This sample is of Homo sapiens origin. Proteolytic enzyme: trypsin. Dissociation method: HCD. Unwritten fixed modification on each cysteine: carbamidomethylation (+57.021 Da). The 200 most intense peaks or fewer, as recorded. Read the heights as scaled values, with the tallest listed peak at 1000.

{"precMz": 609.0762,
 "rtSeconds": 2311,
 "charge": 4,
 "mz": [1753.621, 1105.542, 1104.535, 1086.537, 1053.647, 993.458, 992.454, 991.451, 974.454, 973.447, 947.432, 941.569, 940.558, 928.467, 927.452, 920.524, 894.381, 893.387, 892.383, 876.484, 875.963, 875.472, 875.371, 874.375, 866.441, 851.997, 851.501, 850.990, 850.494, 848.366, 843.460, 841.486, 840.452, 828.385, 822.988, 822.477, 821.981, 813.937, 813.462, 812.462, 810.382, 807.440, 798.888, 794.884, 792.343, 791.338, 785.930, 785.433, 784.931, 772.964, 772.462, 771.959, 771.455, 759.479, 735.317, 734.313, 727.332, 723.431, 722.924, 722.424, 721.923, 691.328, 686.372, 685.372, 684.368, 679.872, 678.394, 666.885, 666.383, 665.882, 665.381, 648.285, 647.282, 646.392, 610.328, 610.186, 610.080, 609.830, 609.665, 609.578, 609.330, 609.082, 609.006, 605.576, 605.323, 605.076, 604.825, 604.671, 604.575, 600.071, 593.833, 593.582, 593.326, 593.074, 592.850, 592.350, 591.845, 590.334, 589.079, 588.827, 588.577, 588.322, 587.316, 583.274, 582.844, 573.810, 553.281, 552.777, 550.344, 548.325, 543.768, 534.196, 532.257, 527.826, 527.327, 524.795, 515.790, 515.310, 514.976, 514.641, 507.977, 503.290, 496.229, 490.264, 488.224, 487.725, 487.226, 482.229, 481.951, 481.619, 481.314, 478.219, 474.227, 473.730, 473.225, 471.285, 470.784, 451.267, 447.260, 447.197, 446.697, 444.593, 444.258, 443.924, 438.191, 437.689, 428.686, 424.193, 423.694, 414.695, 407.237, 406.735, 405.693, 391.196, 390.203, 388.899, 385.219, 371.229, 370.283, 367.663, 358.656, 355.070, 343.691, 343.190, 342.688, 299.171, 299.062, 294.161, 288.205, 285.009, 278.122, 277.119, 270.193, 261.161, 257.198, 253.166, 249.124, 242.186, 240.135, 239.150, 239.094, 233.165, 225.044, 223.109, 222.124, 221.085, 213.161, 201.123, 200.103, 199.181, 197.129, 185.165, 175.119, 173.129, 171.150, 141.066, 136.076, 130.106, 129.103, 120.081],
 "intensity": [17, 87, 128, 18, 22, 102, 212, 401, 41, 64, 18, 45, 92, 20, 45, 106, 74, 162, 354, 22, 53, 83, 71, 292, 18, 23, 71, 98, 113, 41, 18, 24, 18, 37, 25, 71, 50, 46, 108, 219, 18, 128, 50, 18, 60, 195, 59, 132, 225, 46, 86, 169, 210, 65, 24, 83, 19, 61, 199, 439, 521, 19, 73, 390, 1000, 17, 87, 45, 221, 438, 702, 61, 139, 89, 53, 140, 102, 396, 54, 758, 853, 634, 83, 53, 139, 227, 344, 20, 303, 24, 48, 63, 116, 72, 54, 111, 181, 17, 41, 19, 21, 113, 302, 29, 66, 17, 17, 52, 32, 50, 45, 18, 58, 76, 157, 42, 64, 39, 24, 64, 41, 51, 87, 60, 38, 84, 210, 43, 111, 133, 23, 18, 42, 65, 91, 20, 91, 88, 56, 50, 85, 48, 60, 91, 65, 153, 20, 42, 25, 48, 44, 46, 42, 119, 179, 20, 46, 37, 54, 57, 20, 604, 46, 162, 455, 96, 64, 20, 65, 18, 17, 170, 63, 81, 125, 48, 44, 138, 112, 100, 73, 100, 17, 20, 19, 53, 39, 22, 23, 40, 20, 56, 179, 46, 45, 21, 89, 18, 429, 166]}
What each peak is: y1+ = 175.12; y3+ = 391.20; y4+ = 490.26; y5+ = 587.32; y5++ = 294.16; y6+ = 684.37; y6++ = 342.69; y7+ = 812.46; y7++ = 406.74; y8+ = 940.56; y8++ = 470.78; y9+ = 1053.65; y9++ = 527.33; y10++ = 591.85; y11++ = 665.38; y11+++ = 443.92; y12++ = 721.92; y12+++ = 481.62; y13++ = 771.46; y13+++ = 514.64; y14++ = 821.98; y14+++ = 548.33; y15++ = 850.49; b2+ = 270.19; b3+ = 385.22; b4+ = 532.26; b5+ = 647.28; b6+ = 734.31; b6++ = 367.66; b7+ = 791.34; b8+ = 892.38; b8++ = 446.70; b9+ = 991.45; b9++ = 496.23; b10+ = 1104.54; b10++ = 552.78; b15++ = 875.47; y10-H2O++ = 582.84; y15-H2O++ = 841.49; b2-NH3+ = 253.17; b6-H2O++ = 358.66; b8-CH4SO+ = 828.39; b8-H2O+ = 874.38; b8-H2O++ = 437.69; b9-CH4SO+ = 927.45; b9-H2O+ = 973.45; b9-H2O++ = 487.23; b10-H2O+ = 1086.54; b10-H2O++ = 543.77; p-CH4SO++++ = 593.07; p-H2O++++ = 604.58; p-NH3++++ = 604.83; internal-TV-CO = 173.13; internal-VL-CO = 185.17; internal-PV = 197.13; internal-TV = 201.12; internal-VL = 213.16; internal-LF-CO = 233.17; internal-IK = 242.19; internal-FE-CO = 249.12; internal-KK = 257.20; internal-LF = 261.16; internal-FE = 277.12; internal-IKK = 370.28; internal-EIK = 371.23; internal-LFE = 390.20; internal-LFEI = 503.29; internal-RDM(+15.99)D = 534.20; immonium F = 120.08; internal-FE isotope = 278.12; y6++ isotope = 343.19; y6++ 2nd isotope = 343.69; y7++ isotope = 407.24; b8-H2O++ isotope = 438.19; y11+++ isotope = 444.26; y11+++ 2nd isotope = 444.59; b8++ isotope = 447.20; y8++ isotope = 471.29; y12+++ isotope = 481.95; b9-H2O++ isotope = 487.73; b9-H2O++ 2nd isotope = 488.22; y13+++ isotope = 514.98; y13+++ 2nd isotope = 515.31; y9++ isotope = 527.83; b10++ isotope = 553.28; y5+ isotope = 588.32; y10++ isotope = 592.35; y10++ 2nd isotope = 592.85; p-CH4SO++++ isotope = 593.33; p-CH4SO++++ 2nd isotope = 593.58; p-CH4SO++++ 3rd isotope = 593.83; p-NH3++++ isotope = 605.08; p-NH3++++ 2nd isotope = 605.32; p-NH3++++ 3rd isotope = 605.58; b5+ isotope = 648.29; y11++ isotope = 665.88; y11++ 2nd isotope = 666.38; y11++ 3rd isotope = 666.89; y6+ isotope = 685.37; y6+ 2nd isotope = 686.37; y12++ isotope = 722.42; y12++ 2nd isotope = 722.92; y12++ 3rd isotope = 723.43; b6+ isotope = 735.32; y13++ isotope = 771.96; y13++ 2nd isotope = 772.46; y13++ 3rd isotope = 772.96; b7+ isotope = 792.34; y7+ isotope = 813.46; y14++ isotope = 822.48; y15++ isotope = 850.99; b8-H2O+ isotope = 875.37; b8+ isotope = 893.39; y8+ isotope = 941.57; b9-H2O+ isotope = 974.45; b9+ isotope = 992.45; b9+ 2nd isotope = 993.46; b10+ isotope = 1105.54
Candidate: IRDM(+15.99)DSGTVLFEIKKPPVSER [0.99]
Bonds covered: 18 of 20 | From protein: Protein unc-119 homolog A (UNC119, Q13432) | Residues: 93-113